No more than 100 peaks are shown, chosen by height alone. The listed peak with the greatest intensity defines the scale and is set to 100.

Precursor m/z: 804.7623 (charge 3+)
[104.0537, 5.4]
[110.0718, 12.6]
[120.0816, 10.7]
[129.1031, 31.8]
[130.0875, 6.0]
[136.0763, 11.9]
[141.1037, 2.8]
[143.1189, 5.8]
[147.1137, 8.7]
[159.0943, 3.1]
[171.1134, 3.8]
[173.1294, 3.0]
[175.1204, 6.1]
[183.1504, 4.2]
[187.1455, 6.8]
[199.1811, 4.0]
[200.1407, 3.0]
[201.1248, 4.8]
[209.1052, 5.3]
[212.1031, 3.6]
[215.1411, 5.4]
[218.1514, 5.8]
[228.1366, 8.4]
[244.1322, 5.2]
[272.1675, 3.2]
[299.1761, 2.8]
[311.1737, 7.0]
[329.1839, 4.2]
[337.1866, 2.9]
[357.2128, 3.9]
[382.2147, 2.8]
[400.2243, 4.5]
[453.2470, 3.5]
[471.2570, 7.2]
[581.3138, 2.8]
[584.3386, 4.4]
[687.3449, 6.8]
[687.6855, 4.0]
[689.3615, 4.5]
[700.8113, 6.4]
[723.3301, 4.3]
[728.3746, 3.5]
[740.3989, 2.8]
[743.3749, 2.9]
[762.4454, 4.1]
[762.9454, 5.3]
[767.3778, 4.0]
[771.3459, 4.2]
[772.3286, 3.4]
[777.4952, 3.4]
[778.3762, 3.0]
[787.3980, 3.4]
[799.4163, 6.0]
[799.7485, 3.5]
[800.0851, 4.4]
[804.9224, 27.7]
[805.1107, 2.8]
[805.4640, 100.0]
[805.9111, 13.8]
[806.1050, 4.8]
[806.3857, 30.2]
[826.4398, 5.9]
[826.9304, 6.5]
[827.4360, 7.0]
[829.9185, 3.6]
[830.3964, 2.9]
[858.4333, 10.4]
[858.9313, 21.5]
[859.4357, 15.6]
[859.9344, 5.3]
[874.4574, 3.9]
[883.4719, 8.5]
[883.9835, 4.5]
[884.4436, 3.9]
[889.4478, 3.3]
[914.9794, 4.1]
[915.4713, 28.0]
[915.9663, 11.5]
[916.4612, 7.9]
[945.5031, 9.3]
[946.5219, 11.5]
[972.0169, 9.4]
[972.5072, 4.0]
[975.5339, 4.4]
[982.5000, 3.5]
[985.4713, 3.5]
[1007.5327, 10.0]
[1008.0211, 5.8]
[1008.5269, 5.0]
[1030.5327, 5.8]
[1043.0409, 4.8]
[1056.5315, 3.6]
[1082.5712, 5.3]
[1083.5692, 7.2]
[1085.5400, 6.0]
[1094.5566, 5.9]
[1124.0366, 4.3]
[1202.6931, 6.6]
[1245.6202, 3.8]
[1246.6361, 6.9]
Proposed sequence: AGVTAAIIGQDAVYHPQLM[+15.9949]EIAK - secure
Modified residues: oxidation on M19
Elemental formula: C107H174N28O33S
Calculated monoisotopic mass: 2411.2519 Da
Matched intensity: 24%
Bond coverage: 12 of 22
Neutral mass: 2411.265 Da
Peak identities: 147.1137 -> y1, 218.1514 -> y2, 945.5031 -> y8, 1082.5712 -> y9, 1245.6202 -> y10, 829.9185 -> y14^2, 858.4333 -> y15^2, 914.9794 -> y16^2, 228.1366 -> b3, 329.1839 -> b4, 400.2243 -> b5, 471.2570 -> b6, 584.3386 -> b7, 129.1031 -> y1-H2O, 130.0875 -> y1-NH3, 201.1248 -> y2-NH3, 311.1737 -> b4-H2O, 382.2147 -> b5-H2O, 453.2470 -> b6-H2O, 200.1407 -> a3, 244.1322 -> int TAA, 357.2128 -> int TAAI, 104.0537 -> M immonium, 110.0718 -> H immonium, 136.0763 -> Y immonium, 1083.5692 -> y9 13C

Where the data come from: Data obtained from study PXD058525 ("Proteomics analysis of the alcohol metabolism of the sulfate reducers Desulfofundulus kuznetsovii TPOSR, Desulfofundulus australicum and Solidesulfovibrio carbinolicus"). The proteins had been digested by trypsin. Instrument: Orbitrap Exploris 480; fragmentation: HCD.